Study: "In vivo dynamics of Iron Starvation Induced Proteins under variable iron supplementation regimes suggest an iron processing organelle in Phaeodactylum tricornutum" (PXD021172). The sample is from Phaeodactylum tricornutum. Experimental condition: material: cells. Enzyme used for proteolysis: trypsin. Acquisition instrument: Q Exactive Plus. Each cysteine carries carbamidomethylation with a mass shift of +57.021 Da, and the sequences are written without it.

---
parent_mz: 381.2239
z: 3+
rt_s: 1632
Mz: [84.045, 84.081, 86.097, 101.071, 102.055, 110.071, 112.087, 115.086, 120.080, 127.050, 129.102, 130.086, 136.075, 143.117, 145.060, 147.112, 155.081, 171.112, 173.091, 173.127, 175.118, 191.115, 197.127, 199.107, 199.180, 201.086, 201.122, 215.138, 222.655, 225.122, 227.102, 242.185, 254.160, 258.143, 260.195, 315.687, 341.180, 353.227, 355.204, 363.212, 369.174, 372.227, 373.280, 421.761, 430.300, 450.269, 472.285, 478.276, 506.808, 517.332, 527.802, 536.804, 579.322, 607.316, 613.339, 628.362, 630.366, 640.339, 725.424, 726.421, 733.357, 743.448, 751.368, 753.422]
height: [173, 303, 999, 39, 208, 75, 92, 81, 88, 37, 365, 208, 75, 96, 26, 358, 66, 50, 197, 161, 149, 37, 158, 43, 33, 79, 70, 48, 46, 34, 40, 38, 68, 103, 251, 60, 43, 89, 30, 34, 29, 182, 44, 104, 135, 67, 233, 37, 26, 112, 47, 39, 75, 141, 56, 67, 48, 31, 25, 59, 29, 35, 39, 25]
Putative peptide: ELRPESGLLK [almost certain]
Chemical formula: C50H88N14O16 | Intensity explained: 63% | Bond coverage: 7 of 9 | From protein: Isopropylmalate dehydrogenase-like domain-containing protein (PTTT1_LOCUS8286, A0A8J9S3R3) | Taxon: Phaeodactylum tricornutum | Observed mass: 1140.650 Da | Residues whose order the peaks leave open: R3-E5
Ions assigned: 84.05 = immonium E-H2O; 84.08 = immonium K-NH3; 86.10 = immonium L/I; 102.06 = a1; 112.09 = immonium R-NH3; 127.05 = int(SG-H2O); 129.10 = y1-H2O; 130.09 = y1-NH3; 143.12 = int(GL-CO); 145.06 = int(SG); 147.11 = y1; 171.11 = int(GL); 191.12 = b3-H2O 2+; 199.11 = int(PE-CO); 215.14 = a2; 225.12 = b2-H2O; 227.10 = int(PE); 242.19 = y2-H2O; 254.16 = int(RP); 258.14 = int(SGL); 260.20 = y2; 363.21 = y7-H2O 2+; 373.28 = y3; 430.30 = y4; 450.27 = y8 2+; 478.28 = b4-H2O; 506.81 = y9 2+; 517.33 = y5; 607.32 = b5-H2O; 628.36 = y6-H2O; 751.37 = b7-H2O